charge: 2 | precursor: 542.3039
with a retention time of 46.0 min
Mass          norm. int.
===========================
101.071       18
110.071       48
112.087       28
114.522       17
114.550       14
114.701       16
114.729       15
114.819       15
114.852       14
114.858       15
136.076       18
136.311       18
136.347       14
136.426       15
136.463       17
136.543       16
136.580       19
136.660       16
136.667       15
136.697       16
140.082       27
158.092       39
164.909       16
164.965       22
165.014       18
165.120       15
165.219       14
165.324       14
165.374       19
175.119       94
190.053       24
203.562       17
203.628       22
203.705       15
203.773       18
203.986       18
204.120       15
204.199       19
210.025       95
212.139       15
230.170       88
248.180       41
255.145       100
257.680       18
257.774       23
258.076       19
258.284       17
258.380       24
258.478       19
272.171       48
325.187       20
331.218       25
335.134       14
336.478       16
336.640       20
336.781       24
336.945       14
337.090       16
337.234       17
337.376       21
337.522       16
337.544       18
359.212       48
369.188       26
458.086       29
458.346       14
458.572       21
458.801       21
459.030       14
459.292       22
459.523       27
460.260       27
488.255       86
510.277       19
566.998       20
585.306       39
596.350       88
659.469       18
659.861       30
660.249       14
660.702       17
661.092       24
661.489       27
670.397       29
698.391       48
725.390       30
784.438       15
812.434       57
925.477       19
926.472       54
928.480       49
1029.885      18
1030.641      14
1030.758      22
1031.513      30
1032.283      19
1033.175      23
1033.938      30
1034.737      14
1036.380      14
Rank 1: (+229.16)-EEPLNPR
Conf.: high, 98%
Monoisotopic mass: 1082.5923 Da
Mass error: +0.9 ppm
Explained intensity: 35%
Bonds covered: 6 of 6
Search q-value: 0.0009
Source protein: Phosphatidylinositol 3,4,5-trisphosphate 5-phosphatase 2 (Inppl1, Q6P549)
Position in protein: 955-961
Organism: Mus musculus
Order taken from the database: none
Identified fragments: 112.09 [imm R-17], 158.09 [y1-17], 175.12 [y1], 230.17 [whole tag], 255.15 [y2-17], 272.17 [y2], 325.19 [internal PLN], 331.22 [a1], 359.21 [b1], 369.19 [y3-17], 460.26 [a2], 488.26 [b2], 585.31 [b3], 596.35 [y5], 670.40 [a4], 698.39 [b4], 725.39 [y6], 784.44 [a5], 812.43 [b5]

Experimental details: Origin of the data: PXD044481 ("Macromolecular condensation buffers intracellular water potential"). The sample was sourced from Mus musculus. Conditions of this sample: material: primary lung fibroblasts; tmt channels: control, hypoosmotic, hyperosmotic, low temperature, high temperature (duplicates) mixed in one run. Proteolytic enzyme: trypsin. Acquisition details: instrument Q Exactive, fragmentation HCD.